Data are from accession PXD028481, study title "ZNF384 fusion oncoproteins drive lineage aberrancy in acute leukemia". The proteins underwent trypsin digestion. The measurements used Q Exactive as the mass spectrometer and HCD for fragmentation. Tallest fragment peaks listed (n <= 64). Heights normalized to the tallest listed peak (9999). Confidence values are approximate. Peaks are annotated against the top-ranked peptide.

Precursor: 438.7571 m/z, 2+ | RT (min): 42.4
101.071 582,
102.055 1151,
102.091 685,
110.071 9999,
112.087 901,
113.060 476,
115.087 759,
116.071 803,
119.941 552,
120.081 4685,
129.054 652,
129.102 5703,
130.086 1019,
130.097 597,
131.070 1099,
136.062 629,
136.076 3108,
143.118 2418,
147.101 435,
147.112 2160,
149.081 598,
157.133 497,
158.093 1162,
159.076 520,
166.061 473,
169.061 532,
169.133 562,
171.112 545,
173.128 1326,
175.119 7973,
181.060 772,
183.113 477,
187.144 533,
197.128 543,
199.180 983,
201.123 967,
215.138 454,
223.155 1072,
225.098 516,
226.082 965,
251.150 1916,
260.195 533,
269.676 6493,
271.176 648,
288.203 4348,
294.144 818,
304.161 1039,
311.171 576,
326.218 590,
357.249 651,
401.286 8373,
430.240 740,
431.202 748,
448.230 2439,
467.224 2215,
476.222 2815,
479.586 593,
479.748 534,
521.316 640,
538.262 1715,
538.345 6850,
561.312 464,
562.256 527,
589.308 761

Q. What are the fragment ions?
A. 175.119 -> y1+ +R, 288.203 -> y2+ +I, 401.286 -> y3+ +L, 538.345 -> y4+ +H, 269.676 -> y4++, 326.218 -> y5++ +I, 226.082 -> b2+ +[-17.0265]-QN, 476.222 -> b4+ +IH, 589.308 -> b5+ +L, 158.093 -> y1-NH3+, 271.176 -> y2-NH3+, 521.316 -> y4-NH3+, 311.171 -> a3+, 448.230 -> a4+, 561.312 -> a5+, 430.240 -> precursor-NH3++, 223.155 -> IH-CO internal, 251.150 -> IH internal, 101.071 -> immonium Q, 110.071 -> immonium H, 112.087 -> immonium R-NH3

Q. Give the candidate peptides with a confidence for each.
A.
1) [-17.0265]-QNIHLIR	0.98